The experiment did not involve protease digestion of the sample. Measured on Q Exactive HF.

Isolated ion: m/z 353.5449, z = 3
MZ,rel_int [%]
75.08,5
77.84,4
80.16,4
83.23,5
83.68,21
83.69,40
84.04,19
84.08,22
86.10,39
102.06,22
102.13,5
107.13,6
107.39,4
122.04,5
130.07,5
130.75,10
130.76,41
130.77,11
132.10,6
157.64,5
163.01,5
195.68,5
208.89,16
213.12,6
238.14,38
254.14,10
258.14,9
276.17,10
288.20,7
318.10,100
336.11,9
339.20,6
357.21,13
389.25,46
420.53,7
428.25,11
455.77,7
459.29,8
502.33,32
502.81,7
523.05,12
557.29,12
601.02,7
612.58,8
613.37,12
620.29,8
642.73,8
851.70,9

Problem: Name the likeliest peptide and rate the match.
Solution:
1. KEVAELTRL 99%

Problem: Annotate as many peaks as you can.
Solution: 389.25 y3 | 86.10 Imm-L/I | 502.33 y4 | 84.08 Imm-K-NH3 | 102.06 Imm-E | 84.04 Imm-E-H2O | 357.21 b3 | 557.29 b5 | 613.37 y5-H2O | 428.25 b4 | 258.14 b2 | 288.20 y2 | 339.20 b3-H2O | 132.10 y1

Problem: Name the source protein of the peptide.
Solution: Spectrin beta chain, non-erythrocytic 1 (SPTBN1, Q01082), residues 832 to 840.

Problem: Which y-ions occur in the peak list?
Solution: y1, y2, y3 and y4.

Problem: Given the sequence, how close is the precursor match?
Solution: The error is -0.3 ppm relative to the theoretical m/z of 353.5450.